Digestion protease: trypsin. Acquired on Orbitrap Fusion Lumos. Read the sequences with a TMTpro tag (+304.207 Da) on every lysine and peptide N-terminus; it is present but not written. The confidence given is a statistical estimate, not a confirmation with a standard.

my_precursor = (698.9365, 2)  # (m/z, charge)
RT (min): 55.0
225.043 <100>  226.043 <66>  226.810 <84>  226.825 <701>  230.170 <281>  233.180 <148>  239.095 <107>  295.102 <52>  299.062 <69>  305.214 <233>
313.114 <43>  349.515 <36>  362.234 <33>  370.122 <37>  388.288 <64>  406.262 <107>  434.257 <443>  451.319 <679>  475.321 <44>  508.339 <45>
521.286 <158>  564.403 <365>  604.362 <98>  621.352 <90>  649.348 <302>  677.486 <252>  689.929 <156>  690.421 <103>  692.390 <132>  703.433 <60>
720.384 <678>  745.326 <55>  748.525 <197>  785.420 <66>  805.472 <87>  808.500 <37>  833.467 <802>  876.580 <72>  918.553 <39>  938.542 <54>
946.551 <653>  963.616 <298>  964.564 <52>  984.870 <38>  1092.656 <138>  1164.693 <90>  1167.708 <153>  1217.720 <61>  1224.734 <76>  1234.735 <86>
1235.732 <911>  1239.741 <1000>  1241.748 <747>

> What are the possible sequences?
ESQALLK (prob. 0.99)

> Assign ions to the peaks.
  833.467 b5
  451.319 y1
  720.384 b4
  946.551 b6
  434.257 b1
  564.403 y2
  649.348 b3
  963.616 y6
  677.486 y3
  305.214 whole tag
  748.525 y4
  521.286 b2
  689.929 precursor-H2O 2+
  692.390 a4
  406.262 a1
  690.421 precursor-NH3 2+
  621.352 a3
  805.472 a5
  876.580 y5
  918.553 a6

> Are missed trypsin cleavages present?
No missed sites.

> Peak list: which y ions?
y1, y2, y3, y4, y5 and y6.

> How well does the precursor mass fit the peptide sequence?
Using the theoretical m/z of 698.9364, one obtains an error of +0.1 ppm.